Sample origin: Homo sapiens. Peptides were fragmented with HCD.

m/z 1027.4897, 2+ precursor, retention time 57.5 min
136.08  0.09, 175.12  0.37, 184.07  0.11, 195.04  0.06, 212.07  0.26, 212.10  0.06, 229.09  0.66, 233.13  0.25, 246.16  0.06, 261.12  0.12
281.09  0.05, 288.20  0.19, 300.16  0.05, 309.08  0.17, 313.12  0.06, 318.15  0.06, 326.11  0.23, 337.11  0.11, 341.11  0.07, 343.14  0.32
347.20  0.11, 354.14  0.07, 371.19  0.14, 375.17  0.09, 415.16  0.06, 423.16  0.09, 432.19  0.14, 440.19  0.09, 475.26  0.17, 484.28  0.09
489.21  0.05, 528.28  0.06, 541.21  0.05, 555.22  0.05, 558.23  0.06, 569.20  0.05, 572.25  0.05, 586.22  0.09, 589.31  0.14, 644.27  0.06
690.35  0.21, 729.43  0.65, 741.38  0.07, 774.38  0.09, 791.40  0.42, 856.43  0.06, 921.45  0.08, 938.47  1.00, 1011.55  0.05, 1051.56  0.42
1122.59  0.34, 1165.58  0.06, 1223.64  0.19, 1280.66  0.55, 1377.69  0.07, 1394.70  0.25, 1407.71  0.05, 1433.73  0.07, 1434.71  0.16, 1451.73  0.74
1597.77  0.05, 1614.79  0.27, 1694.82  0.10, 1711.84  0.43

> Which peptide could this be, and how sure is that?
NNNPYGNGTAIFTTNGATAR, 99%

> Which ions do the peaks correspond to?
  136.08 Y immonium
  175.12 y_1
  212.07 b_2-NH3
  212.10 int(NP)
  229.09 b_2
  233.13 int(PY-CO)
  246.16 y_2
  261.12 int(PY)
  318.15 int(PYG)
  326.11 b_3-NH3
  343.14 b_3
  347.20 y_3
  375.17 int(NPY)
  423.16 b_4-NH3
  432.19 int(NPYG)
  440.19 b_4
  475.26 y_5
  489.21 int(NNPY)
  586.22 b_5-NH3
  589.31 y_6
  690.35 y_7
  774.38 y_8-NH3
  791.40 y_8
  856.43 y_17^2
  921.45 y_9-NH3
  938.47 y_9
  1051.56 y_10
  1122.59 y_11
  1223.64 y_12
  1280.66 y_13
  1394.70 y_14
  1433.73 y_15-H2O
  1434.71 y_15-NH3
  1451.73 y_15
  1597.77 y_16-NH3
  1614.79 y_16
  1694.82 y_17-NH3
  1711.84 y_17

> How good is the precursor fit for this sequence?
The m/z should be 1027.4879 in theory, so the error is +1.7 ppm.

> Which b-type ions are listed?
b2, b3 and b4.